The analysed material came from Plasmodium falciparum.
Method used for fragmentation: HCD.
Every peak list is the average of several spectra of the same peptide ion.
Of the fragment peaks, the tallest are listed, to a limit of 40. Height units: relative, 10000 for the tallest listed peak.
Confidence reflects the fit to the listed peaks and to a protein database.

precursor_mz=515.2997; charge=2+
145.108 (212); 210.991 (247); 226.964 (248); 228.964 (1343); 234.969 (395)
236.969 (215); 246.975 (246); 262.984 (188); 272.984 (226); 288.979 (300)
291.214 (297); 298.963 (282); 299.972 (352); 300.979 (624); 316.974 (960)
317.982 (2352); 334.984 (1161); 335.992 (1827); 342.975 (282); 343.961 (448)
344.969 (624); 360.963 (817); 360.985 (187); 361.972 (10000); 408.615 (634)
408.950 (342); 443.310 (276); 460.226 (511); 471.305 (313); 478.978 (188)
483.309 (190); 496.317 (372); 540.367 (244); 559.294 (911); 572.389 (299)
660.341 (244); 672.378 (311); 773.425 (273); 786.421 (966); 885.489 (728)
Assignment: [+144.1021]-VNIVGNNR
ID confidence: 90%
Elemental formula: C40[13C]3H76N15[15N]O13; Monoisotopic mass: 1028.5849 Da; Backbone bonds with an ion: 4 of 7; Order not shown by the fragments: G5-R8
Annotation:
mz,ion
460.226,y4+
559.294,y5+
672.378,y6+
786.421,y7+
471.305,b3+
443.310,a3+
145.108,intact tag